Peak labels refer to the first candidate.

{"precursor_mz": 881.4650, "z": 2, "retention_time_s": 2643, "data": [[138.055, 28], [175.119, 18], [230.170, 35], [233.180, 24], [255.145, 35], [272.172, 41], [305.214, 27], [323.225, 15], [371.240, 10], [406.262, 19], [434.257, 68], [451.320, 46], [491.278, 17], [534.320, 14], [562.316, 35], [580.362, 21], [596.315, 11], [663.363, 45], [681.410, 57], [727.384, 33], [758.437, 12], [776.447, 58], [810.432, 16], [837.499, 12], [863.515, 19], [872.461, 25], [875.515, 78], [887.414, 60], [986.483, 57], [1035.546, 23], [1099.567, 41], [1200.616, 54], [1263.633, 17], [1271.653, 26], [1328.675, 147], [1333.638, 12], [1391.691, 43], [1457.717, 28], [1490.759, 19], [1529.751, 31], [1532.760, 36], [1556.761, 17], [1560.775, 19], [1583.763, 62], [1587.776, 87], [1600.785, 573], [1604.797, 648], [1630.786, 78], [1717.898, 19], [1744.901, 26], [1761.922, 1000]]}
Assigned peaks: 175.119 y1, 272.172 y2, 371.240 y3, 727.384 y7, 887.414 y8, 986.483 y9, 1099.567 y10, 1200.616 y11, 1271.653 y12, 1328.675 y13, 434.257 b1, 491.278 b2, 562.316 b3, 663.363 b4, 776.447 b5, 875.515 b6, 1035.546 b7, 1263.633 b10, 1391.691 b11, 1490.759 b12, 255.145 y2-NH3, 596.315 y5-NH3, 758.437 b5-H2O, 406.262 a1, 534.320 a3, 872.461 prec-H2O++, 1761.922 prec, 305.214 intact tag
Rank 1: [TMTpro]-EGATLVC[Carbamidomethyl]GGNQVPR
Probability correct: 99%
Other contenders: none
Theoretical neutral mass: 1760.9164 Da | Share of listed intensity explained: 52% | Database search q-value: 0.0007 | Neutral mass: 1760.915 Da

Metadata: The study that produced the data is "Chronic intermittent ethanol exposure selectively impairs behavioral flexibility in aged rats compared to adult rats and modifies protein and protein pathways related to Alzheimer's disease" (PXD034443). The sample is from Rattus norvegicus. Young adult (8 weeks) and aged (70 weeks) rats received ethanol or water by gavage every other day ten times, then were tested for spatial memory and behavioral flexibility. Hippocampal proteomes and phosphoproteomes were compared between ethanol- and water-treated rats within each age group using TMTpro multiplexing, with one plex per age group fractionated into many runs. Proteins were proteolysed with trypsin. Tandem mass spectra were obtained on Q Exactive HF.